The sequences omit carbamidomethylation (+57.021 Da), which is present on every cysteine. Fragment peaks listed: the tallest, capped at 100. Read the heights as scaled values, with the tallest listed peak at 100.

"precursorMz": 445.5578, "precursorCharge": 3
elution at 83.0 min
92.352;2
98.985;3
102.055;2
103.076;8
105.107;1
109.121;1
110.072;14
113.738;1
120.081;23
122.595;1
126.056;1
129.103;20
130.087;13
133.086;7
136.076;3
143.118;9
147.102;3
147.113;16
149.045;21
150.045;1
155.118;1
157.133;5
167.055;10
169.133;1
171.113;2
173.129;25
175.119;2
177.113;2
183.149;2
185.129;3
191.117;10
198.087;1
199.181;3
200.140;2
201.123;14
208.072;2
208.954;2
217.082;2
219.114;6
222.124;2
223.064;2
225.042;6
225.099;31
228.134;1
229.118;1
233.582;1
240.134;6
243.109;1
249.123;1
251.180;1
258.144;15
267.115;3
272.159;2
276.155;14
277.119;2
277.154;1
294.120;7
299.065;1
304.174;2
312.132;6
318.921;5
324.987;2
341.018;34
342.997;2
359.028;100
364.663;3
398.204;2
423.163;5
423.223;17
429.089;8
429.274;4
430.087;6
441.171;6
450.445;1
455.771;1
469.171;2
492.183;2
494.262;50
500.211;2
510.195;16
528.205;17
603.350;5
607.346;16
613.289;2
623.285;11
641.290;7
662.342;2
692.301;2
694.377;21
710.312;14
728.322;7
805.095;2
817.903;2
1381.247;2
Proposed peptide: SHSESLSIAFEK (99%)
Formula: C58H91N15O21
Explained intensity: 58%
Cleavages seen: 10 of 11
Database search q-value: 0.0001
Species: Helicobacter pylori
Fragment annotation: immonium E (102.055) | immonium H (110.072) | immonium F (120.081) | y1-H2O (129.103) | y1-NH3 (130.087) | y1 (147.113) | internal IA-CO (157.133) | internal SL-CO (173.129) | internal IA (185.129) | internal AF-CO (191.117) | internal SL (201.123) | internal SE (217.082) | internal AF (219.114) | b2 (225.099) | internal FE-CO (249.123) | y2-H2O (258.144) | internal SIA (272.159) | y2 (276.155) | internal FE (277.119) | b3-H2O (294.120) | y5^2 (304.174) | b3 (312.132) | b7^2 (364.663) | b4-H2O (423.163) | y3 (423.223) | b4 (441.171) | y4 (494.262) | a5 (500.211) | b5-H2O (510.195) | b5 (528.205) | y5 (607.346) | b6-H2O (623.285) | b6 (641.290) | y6 (694.377) | b7-H2O (710.312) | b7 (728.322)

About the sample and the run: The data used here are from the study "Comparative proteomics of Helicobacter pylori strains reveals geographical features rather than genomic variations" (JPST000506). Recorded for this sample: organism: Helicobacter pylori. Cleavage enzyme: trypsin.